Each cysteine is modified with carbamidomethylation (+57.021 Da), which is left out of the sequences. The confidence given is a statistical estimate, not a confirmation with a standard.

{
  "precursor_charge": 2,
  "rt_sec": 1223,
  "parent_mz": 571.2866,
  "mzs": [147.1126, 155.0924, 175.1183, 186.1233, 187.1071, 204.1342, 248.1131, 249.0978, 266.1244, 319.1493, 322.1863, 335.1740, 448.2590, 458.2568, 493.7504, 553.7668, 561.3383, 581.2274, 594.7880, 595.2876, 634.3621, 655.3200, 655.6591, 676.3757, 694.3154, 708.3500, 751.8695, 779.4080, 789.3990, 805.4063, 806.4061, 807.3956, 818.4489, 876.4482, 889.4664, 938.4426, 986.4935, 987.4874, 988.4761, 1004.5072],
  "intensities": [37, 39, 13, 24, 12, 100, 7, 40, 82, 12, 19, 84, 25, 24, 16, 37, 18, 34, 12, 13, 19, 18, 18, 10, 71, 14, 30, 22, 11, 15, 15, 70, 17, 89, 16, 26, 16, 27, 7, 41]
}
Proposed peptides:
  HQAEN[+0.9840]LLMGK - 99%
Modifications: deamidation on N5; Mass error: -1.0 ppm; Explained intensity: 75%; Bonds covered: 9 of 9; Source protein: GRB2-related adapter protein 2 (GRAP2, O75791); Location: 66-75; Protein's organism: Homo sapiens; Order not fixed by the main ion series: none
Annotated peaks: y1 at 147.1126, y2-H2O at 186.1233, y2-NH3 at 187.1071, y2 at 204.1342, b2-H2O at 248.1131, b2-NH3 at 249.0978, b2 at 266.1244, b3-H2O at 319.1493, y3 at 335.1740, y4 at 448.2590, y9-H2O++ at 493.7504, y5 at 561.3383, b5 at 581.2274, y6 at 676.3757, b6 at 694.3154, a7 at 779.4080, y7 at 805.4063, y7 M+1 at 806.4061, b7 at 807.3956, y8 at 876.4482, b8 at 938.4426, y9-H2O at 986.4935, y9-NH3 at 987.4874, y9 at 1004.5072

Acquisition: Source organism: Homo sapiens. HEK293T cells expressing GAG-bait fusions plus VSV-G and tagged VSV-G; released virus-like particles purified by single-step antibody capture; proteins digested and analysed by LC-MS/MS on a Q Exactive. Experimental condition: strain: HEK293T; material: virus-like particles; genotype: GAG-unrelated bait (control). Proteins were digested with trypsin. Peptide fragmentation: HCD.